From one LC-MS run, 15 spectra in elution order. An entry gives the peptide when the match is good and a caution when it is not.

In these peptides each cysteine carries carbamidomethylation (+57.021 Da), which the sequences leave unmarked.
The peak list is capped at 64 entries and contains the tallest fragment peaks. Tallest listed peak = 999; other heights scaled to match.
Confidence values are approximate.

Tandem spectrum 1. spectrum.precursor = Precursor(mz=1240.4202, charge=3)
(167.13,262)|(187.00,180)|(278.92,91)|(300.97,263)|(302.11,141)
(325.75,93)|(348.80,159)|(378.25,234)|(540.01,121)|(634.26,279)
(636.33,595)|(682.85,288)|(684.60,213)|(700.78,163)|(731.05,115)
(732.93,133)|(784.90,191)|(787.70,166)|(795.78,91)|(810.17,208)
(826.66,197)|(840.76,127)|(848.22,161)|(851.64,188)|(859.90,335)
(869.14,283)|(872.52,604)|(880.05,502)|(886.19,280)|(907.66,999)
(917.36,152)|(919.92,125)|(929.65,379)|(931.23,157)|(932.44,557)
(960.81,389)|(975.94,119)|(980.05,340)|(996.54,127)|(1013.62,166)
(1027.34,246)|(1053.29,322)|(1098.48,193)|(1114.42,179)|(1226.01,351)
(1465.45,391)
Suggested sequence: not identified
Observed mass: 3718.239 Da

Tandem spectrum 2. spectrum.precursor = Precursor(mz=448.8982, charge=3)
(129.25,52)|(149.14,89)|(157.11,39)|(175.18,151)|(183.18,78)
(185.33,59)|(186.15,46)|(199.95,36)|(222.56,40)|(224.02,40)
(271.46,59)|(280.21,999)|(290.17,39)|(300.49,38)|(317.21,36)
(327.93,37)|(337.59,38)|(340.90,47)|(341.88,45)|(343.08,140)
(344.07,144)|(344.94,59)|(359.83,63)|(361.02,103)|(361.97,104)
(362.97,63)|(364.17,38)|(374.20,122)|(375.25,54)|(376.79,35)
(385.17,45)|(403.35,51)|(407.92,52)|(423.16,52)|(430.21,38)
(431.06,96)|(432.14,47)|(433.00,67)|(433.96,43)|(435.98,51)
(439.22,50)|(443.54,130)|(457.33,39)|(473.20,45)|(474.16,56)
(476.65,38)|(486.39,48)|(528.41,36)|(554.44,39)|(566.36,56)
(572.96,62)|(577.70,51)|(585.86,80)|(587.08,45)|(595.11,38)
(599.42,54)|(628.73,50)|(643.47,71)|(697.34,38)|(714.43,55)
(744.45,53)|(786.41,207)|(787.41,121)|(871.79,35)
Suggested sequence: RGCPLSDLRDR (prob. 95%)
Monoisotopic mass: 1343.6728 Da | Explained intensity: 37% | Observed mass: 1343.673 Da
What each peak is: y1 = 175.18 | y2 = 290.17 | y4(2+) = 280.21 | y8(2+) = 486.39 | b3 = 374.20 | b7 = 786.41 | a1 = 129.25 | b10(2+) or y10-H2O(2+) = 585.86 | b7 M+1 = 787.41

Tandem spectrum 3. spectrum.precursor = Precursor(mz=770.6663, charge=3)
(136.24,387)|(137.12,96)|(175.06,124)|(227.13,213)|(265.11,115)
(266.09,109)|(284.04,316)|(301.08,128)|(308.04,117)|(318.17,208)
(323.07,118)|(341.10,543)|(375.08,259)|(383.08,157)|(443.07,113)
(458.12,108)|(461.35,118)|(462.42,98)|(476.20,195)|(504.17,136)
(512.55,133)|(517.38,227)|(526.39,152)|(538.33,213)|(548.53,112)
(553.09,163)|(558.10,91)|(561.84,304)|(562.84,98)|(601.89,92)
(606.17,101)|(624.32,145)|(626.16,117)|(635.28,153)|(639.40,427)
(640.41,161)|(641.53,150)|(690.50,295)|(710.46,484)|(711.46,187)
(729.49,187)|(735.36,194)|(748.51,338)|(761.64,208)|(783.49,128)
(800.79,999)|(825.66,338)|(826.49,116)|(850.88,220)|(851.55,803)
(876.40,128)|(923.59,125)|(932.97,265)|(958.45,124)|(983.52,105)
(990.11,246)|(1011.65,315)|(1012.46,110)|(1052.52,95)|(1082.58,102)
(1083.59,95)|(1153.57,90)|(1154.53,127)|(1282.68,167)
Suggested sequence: unassigned
Observed mass: 2308.977 Da

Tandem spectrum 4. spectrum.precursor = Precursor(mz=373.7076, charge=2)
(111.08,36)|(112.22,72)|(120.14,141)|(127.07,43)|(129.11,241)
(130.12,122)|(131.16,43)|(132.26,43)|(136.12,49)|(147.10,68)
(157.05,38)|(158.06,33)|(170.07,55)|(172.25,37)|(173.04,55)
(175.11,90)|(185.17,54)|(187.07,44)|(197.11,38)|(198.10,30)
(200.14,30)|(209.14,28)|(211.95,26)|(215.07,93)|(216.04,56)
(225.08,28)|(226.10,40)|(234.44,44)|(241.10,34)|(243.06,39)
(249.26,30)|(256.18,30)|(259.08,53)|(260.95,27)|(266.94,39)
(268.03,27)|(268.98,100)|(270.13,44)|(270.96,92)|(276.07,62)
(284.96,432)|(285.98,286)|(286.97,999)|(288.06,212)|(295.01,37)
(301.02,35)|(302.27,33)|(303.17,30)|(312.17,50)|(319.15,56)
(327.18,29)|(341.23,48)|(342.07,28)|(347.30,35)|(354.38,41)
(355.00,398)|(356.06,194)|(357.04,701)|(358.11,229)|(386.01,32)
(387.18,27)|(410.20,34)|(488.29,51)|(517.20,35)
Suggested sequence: not identified
Observed mass: 745.401 Da

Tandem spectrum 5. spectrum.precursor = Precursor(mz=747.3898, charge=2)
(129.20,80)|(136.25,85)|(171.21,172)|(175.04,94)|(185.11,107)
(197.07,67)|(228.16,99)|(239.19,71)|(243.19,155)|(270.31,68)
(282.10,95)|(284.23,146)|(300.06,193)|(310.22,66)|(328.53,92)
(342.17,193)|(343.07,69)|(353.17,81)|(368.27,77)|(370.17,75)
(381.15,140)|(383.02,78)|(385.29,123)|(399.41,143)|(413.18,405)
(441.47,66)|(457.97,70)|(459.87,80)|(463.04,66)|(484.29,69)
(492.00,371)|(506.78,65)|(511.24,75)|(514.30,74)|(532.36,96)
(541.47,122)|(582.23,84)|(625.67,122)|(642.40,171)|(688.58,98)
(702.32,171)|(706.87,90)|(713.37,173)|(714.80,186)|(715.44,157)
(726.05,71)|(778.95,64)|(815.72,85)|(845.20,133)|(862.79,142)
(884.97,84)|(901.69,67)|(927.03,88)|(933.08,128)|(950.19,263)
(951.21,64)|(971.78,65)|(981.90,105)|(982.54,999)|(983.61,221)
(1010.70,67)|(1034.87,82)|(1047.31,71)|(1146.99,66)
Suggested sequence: AVIEVPGDAPAGGGQR (prob. 98%)
Monoisotopic mass: 1492.7634 Da | Explained intensity: 40% | Observed mass: 1492.765 Da
What each peak is: y1 = 175.04 | y7 = 642.40 | y8 = 713.37 | y11 = 982.54 | y11(2+) = 492.00 | y12(2+) = 541.47 | b2 = 171.21 | b3 = 284.23 | b4 = 413.18 | y3-H2O = 342.17 | a4 = 385.29 | a5 = 484.29 | y11 M+1 = 983.61

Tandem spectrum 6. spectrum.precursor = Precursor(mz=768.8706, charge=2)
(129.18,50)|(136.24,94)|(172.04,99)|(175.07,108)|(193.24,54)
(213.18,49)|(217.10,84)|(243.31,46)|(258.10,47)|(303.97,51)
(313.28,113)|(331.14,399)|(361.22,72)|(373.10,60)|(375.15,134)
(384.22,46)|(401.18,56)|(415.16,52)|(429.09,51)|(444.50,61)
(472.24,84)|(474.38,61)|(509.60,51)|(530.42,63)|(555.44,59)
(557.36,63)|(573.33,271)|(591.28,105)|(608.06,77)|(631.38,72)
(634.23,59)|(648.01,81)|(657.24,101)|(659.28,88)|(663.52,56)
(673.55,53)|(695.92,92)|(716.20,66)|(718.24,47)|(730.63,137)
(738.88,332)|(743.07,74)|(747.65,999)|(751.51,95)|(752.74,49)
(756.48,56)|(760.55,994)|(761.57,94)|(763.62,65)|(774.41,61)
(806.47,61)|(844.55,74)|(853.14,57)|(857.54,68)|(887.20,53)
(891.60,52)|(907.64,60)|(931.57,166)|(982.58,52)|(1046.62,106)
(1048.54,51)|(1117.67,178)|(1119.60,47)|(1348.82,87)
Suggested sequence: unidentified
Observed mass: 1535.727 Da

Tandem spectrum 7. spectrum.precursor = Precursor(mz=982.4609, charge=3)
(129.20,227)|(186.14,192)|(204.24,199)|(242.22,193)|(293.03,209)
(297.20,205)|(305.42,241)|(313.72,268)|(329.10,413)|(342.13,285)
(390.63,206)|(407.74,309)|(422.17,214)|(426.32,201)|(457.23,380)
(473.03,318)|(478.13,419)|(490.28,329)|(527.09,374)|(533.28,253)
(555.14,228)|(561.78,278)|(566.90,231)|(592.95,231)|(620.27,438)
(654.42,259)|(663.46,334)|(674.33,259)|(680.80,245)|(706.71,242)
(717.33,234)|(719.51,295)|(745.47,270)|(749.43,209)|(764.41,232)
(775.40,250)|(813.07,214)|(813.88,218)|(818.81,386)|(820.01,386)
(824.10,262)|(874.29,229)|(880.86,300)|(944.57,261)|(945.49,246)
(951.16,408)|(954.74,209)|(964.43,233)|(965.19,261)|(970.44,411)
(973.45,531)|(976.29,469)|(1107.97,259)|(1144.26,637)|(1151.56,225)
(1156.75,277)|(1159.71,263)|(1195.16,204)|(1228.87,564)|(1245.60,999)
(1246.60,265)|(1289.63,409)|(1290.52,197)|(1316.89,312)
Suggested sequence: no confident match
Observed mass: 2944.361 Da

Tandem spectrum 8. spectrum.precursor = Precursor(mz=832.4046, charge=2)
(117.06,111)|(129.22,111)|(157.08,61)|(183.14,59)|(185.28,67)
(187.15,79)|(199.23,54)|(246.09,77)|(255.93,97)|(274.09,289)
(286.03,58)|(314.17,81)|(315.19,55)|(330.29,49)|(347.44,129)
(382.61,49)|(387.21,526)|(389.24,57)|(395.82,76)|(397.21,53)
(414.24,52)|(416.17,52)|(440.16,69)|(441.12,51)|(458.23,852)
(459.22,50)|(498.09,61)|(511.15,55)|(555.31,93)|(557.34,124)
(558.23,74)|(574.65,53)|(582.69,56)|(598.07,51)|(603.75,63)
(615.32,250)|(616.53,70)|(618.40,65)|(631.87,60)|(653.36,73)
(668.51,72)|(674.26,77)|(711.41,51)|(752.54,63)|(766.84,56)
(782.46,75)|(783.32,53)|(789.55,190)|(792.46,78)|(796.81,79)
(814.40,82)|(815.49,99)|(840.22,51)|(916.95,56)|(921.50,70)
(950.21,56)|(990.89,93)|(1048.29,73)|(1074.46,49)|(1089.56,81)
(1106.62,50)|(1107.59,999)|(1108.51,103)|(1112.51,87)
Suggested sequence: no reliable match
Observed mass: 1662.795 Da

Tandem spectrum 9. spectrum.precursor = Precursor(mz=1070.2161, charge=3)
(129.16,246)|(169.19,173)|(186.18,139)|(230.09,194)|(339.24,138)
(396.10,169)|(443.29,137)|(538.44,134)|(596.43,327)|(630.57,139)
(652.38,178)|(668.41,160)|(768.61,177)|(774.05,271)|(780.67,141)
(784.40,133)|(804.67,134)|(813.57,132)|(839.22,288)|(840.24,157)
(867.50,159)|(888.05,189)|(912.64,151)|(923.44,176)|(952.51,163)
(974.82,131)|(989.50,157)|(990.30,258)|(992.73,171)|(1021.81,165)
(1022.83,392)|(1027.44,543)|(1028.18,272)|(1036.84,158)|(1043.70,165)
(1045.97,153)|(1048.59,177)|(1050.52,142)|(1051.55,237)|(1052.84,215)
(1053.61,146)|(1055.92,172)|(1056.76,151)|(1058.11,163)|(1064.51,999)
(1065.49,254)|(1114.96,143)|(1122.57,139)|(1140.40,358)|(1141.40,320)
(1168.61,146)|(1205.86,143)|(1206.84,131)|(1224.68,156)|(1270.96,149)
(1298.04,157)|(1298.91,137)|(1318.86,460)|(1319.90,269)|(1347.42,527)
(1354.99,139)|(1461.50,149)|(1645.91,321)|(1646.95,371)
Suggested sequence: none found
Observed mass: 3207.626 Da

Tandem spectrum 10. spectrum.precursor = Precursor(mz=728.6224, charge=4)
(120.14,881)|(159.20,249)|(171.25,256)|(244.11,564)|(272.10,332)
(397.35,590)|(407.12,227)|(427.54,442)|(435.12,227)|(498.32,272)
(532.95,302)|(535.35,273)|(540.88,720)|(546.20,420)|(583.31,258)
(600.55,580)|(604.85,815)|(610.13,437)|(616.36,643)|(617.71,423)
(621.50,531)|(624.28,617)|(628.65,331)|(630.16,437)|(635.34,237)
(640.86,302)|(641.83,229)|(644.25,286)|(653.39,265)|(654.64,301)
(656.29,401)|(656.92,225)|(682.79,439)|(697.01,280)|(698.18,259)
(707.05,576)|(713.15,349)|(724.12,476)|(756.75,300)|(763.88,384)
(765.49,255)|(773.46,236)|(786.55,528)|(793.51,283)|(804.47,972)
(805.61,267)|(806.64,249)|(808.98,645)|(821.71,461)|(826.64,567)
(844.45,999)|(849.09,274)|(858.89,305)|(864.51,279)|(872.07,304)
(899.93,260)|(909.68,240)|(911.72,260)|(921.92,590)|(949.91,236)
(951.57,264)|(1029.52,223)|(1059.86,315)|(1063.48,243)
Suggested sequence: unidentified
Observed mass: 2910.460 Da

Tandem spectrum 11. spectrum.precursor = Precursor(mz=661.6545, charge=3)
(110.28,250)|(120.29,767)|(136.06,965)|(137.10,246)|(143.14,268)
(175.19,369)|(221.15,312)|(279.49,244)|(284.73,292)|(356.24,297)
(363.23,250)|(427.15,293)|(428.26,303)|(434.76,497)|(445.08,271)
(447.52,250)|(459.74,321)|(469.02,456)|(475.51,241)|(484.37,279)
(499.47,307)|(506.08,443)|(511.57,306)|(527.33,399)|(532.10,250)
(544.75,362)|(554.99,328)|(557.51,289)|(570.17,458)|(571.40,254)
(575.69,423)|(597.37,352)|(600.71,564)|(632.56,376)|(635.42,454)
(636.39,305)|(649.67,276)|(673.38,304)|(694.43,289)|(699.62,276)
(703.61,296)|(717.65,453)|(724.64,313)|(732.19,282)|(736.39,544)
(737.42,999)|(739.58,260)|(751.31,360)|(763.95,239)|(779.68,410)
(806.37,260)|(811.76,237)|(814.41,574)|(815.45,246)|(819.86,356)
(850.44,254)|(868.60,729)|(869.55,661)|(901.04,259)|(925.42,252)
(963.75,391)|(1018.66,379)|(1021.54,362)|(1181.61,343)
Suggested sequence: GRLEDTYDALITEMEAR (prob. 95%)
Monoisotopic mass: 1981.9415 Da | Explained intensity: 15% | Observed mass: 1981.942 Da
What each peak is: y1 = 175.19 | y5 = 635.42 | y6 = 736.39 | y16(2+) = 963.75 | b9 = 1021.54 | b9(2+) = 511.57 | b13(2+) = 739.58 | imm. Y = 136.06

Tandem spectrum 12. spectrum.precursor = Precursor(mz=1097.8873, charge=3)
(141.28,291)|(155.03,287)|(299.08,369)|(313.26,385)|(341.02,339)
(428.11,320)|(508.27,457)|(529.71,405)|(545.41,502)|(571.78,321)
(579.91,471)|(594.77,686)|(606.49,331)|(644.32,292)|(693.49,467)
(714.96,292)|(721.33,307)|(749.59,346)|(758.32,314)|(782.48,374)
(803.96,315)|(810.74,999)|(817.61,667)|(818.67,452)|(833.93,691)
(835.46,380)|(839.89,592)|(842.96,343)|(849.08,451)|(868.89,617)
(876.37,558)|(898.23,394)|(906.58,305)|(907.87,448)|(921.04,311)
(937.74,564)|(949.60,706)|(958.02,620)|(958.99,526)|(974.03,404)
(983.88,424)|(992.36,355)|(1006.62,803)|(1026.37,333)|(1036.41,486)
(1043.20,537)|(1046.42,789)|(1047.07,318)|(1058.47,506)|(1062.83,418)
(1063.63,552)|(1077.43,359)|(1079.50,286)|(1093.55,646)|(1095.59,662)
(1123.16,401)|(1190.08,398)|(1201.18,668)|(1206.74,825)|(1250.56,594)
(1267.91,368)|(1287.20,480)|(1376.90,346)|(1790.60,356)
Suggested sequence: none found
Observed mass: 3290.640 Da

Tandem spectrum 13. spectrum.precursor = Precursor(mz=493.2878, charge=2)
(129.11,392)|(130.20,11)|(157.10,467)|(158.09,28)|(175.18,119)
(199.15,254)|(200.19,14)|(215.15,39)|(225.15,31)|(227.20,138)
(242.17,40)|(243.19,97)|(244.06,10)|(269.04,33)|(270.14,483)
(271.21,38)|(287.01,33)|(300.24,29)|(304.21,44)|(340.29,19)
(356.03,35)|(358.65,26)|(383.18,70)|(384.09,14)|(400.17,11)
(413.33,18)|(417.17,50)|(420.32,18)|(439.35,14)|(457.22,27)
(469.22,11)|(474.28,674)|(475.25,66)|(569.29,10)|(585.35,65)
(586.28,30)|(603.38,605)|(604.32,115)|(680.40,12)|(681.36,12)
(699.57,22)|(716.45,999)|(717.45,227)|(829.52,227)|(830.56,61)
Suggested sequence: not identified
Observed mass: 984.561 Da

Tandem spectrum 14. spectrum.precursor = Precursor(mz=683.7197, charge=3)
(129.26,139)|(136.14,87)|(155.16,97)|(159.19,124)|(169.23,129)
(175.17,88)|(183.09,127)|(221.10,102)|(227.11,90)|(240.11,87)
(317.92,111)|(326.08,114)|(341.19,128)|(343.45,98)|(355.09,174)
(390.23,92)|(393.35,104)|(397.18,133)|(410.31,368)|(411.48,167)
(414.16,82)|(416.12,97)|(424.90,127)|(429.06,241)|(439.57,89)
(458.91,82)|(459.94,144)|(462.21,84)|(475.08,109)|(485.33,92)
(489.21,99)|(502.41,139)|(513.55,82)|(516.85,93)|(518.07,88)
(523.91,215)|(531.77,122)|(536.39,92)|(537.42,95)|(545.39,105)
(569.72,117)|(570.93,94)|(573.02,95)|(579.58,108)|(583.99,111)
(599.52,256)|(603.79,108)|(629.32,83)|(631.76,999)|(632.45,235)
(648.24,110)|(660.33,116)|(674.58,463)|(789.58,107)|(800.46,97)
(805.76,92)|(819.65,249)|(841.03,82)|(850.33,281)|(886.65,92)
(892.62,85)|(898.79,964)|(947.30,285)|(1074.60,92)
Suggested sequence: no confident match
Observed mass: 2048.137 Da

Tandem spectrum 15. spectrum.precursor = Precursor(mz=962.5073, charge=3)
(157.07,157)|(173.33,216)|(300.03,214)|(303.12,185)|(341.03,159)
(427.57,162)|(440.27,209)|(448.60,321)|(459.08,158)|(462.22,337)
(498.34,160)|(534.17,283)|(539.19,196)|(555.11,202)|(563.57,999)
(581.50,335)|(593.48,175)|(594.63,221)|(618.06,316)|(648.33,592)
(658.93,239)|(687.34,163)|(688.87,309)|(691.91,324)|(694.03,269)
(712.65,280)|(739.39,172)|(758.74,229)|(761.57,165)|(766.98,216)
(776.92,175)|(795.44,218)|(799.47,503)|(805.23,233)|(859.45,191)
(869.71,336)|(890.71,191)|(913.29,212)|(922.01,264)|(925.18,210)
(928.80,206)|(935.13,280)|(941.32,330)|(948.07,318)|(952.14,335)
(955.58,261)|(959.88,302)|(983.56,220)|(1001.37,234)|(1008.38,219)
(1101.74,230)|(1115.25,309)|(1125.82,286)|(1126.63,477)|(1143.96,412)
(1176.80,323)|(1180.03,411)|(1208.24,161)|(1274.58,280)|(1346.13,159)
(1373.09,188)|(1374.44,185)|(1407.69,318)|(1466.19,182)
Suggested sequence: not identified
Observed mass: 2884.500 Da

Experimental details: Organism of origin: Methylorubrum extorquens PA1. Conditions of this sample: strain: PA1; material: bacterial cells. Protein digestion was performed with trypsin. Fragmentation by HCD; spectra measured on Orbitrap Fusion. Expect fragment mass errors of up to 0.5 m/z.